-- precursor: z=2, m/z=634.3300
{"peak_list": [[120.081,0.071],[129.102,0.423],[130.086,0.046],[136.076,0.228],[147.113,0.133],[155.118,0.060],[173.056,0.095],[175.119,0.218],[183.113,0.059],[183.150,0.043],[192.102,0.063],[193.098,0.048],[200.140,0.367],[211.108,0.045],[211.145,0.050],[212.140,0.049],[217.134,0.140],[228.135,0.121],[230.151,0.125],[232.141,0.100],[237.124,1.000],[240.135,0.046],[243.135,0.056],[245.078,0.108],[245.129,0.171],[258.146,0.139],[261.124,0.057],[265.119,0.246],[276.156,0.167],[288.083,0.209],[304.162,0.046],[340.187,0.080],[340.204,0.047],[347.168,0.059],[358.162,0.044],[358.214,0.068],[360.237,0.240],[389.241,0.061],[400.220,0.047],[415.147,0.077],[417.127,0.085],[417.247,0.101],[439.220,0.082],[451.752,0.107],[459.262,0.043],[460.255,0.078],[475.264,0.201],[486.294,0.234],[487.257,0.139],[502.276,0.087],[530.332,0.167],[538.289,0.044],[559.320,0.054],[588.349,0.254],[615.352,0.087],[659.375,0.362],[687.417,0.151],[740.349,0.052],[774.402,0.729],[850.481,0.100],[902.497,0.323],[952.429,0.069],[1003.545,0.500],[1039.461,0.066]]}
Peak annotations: 136.08 (imm Y); 175.12 (y1); 212.14 (internal TK-H2O); 230.15 (internal TK); 237.12 (a2); 243.14 (internal EI); 245.08 (internal DE); 265.12 (b2); 304.16 (y2); 358.16 (internal DEI); 400.22 (y3-NH3); 417.25 (y3); 451.75 (y7++); 502.28 (y8++); 530.33 (y4); 659.38 (y5); 774.40 (y6); 902.50 (y7); 1003.55 (y8)
Likeliest peptide: TYTKDEILER (very high, 99%)
Mass error: -0.1 ppm
Explained intensity: 47%
Precursor neutral mass: 1266.645 Da
Stretches of unproven order: T1-Y2

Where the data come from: Material from Fusobacterium nucleatum subsp. nucleatum ATCC 23726 was analysed. Sample conditions: strain: ATCC 23726; material: cells; genome: NZ_CP028109.1. Cleavage enzyme: trypsin. Note that the data were acquired on Orbitrap Fusion with HCD fragmentation.